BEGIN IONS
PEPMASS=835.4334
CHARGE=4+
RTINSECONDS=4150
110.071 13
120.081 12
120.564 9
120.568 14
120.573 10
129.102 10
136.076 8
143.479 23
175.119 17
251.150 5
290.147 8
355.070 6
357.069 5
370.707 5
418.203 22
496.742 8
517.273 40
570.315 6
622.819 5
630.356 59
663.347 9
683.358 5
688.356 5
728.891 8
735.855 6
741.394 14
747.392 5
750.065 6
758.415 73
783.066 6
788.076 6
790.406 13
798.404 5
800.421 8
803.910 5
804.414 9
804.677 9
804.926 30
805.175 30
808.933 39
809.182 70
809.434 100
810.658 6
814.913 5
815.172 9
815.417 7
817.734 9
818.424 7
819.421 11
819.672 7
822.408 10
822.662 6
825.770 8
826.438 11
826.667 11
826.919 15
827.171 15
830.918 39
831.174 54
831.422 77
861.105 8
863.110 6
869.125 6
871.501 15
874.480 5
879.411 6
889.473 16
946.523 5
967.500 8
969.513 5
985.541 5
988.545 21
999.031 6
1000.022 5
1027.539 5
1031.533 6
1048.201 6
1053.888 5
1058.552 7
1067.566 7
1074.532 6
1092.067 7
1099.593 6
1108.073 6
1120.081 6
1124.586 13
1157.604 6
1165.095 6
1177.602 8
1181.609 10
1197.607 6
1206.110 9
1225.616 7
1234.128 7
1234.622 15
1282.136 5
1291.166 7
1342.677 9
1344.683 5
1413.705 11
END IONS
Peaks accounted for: none
Assignment: no confident match

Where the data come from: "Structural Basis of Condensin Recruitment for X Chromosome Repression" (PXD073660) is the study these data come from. Species: Caenorhabditis elegans. Conditions of this sample: treatment: BS3 cross-linking; dose: 0.5 mM BS3; extract: in-gel trypsin digest of cross-linked bands. The proteins underwent trypsin digestion. MS instrument: Orbitrap Ascend.